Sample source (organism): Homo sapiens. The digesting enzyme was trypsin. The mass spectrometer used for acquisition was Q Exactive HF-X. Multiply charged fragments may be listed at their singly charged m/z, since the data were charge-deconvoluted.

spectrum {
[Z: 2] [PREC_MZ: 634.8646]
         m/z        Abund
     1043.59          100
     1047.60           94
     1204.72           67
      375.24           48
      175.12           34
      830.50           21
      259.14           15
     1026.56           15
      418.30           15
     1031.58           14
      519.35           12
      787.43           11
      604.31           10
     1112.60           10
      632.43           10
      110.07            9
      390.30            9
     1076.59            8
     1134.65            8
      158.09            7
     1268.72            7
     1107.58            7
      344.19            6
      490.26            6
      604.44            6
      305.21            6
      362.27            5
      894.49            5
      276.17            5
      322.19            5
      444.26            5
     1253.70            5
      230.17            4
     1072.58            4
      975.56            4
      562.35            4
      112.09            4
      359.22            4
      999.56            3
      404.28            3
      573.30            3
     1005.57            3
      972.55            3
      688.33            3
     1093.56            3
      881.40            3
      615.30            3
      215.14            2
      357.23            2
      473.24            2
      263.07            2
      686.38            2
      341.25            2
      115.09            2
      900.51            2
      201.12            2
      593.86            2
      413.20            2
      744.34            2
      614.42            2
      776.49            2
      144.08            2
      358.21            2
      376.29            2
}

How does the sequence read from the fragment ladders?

The neutral mass of the precursor (m/z 634.8646, 2+) is 1267.715 Da.

y series, C-terminal residue first, counted from water plus a proton (19.018):
y1 175.12: +156.10 = R
y2 276.17: +101.05 = T
y3 375.24: +99.07 = V
y4 490.26: +115.02 = D
Step from the final y ion to the whole peptide (MH+): 778.46 = a gap, not read here

Here is the b series, read from the N-terminus and starting from a proton (1.007):
b1 418.30: +417.29 = L/I with the terminal +304.21
b2 519.35: +101.05 = T
b3 632.43: +113.08 = L/I
b5 894.49: +262.06 = a gap that could be D + M(+15.99)
Beyond the last b ion, up to the whole peptide (MH+, less water): 356.22 = a gap, not read here

The complement of y 490.26 lies 147.04 from b 632.43: M(+15.99)

matched_peptide = (+304.21)-ITLM(+15.99)DVTR; calculated_mass = 1267.713 Da. The ladders do not distinguish L from I.

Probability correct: 0.99
Fragment annotation:
m/z 175.12: y1
m/z 276.17: y2
m/z 375.24: y3
m/z 490.26: y4
m/z 418.30: b1
m/z 519.35: b2
m/z 632.43: b3
m/z 894.49: b5
m/z 158.09: y1-NH3
m/z 259.14: y2-NH3
m/z 358.21: y3-NH3
m/z 473.24: y4-NH3
m/z 573.30: y5-CH4SO
m/z 686.38: y6-CH4SO
m/z 787.43: y7-CH4SO
m/z 614.42: b3-H2O
m/z 830.50: b5-CH4SO
m/z 1076.59: b7-H2O
m/z 390.30: a1
m/z 604.44: a3
m/z 1268.72: prec
m/z 112.09: immonium R-NH3
m/z 305.21: tag ion